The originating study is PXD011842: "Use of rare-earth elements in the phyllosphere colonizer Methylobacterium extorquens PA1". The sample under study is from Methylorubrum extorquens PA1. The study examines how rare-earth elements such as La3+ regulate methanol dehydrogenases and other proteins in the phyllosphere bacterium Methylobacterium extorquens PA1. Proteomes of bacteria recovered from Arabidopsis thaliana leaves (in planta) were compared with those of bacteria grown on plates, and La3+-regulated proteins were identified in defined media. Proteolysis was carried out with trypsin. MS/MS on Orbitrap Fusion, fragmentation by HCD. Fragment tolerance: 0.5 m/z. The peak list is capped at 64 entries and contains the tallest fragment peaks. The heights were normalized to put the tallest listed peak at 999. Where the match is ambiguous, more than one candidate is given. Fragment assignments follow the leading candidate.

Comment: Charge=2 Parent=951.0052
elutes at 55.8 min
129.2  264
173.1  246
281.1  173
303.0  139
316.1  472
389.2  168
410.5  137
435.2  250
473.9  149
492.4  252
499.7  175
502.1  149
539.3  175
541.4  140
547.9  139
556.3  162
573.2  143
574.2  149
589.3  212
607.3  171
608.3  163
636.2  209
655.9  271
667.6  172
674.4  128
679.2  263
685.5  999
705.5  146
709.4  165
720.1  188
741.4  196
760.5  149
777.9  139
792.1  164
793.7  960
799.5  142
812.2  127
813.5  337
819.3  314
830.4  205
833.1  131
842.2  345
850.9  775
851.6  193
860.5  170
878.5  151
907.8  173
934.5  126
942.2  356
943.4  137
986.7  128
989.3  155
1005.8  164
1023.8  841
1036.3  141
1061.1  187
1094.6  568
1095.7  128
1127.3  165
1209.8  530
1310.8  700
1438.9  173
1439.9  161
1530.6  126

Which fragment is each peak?
389.2 = y3+ | 685.5 = y6+ | 813.5 = y7+ | 1023.8 = y9+ | 1094.6 = y10+ | 547.9 = y10++ | 1209.8 = y11+ | 1310.8 = y12+ | 655.9 = y12++ | 1438.9 = y14+ | 720.1 = y14++ | 793.7 = y15++ | 850.9 = y16++ | 316.1 = b3+ | 878.5 = b9+ | 129.2 = y1-H2O+ | 842.2 = y16-H2O++ | 502.1 = b5-H2O+ | 573.2 = b6-H2O+ | 674.4 = b7-H2O+ | 860.5 = b9-H2O+ | 173.1 = a2+ | 435.2 = a4+ | 492.4 = a5+ | 942.2 = precursor-H2O++ | 1095.7 = y10+ iso1 | 1439.9 = y14+ iso1

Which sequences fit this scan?
TVDFGATDAPLKPAQLEK
Match confidence: 99%
Other candidates: nothing close

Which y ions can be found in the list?
y3, y6, y7, y9, y10, y11, y12, y14, y15 and y16.